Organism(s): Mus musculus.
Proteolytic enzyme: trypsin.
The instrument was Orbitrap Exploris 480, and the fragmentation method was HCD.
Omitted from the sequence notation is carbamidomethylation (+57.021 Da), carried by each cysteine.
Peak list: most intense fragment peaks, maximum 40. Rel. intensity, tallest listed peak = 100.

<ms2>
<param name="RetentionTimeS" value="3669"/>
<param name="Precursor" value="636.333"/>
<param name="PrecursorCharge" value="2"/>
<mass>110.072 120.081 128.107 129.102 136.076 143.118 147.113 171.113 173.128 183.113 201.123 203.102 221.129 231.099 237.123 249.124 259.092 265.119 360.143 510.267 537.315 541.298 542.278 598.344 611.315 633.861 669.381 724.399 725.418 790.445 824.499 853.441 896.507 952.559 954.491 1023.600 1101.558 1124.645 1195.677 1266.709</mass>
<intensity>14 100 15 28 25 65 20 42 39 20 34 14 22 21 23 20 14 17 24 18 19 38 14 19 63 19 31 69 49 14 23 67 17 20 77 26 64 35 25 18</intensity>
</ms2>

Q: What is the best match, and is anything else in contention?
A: AVFTEITTFSR
Certainty: 99%

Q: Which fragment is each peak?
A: 510.267 is y4+; 611.315 is y5+; 724.399 is y6+; 853.441 is y7+; 954.491 is y8+; 1101.558 is y9+; 171.113 is b2+; 542.278 is y9-H2O++; 143.118 is a2+; 203.102 is int TT; 221.129 is int FT-CO; 231.099 is int TE; 249.124 is int FT; 120.081 is immonium F

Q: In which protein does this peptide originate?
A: E3 ubiquitin-protein ligase RNF213 (Rnf213, E9Q555), residues 3272 to 3282.

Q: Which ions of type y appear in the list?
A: y4, y5, y6, y7, y8 and y9.

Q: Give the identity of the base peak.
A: The ion immonium F gives the peak at m/z 120.081; it corresponds to the immonium ion of phenylalanine.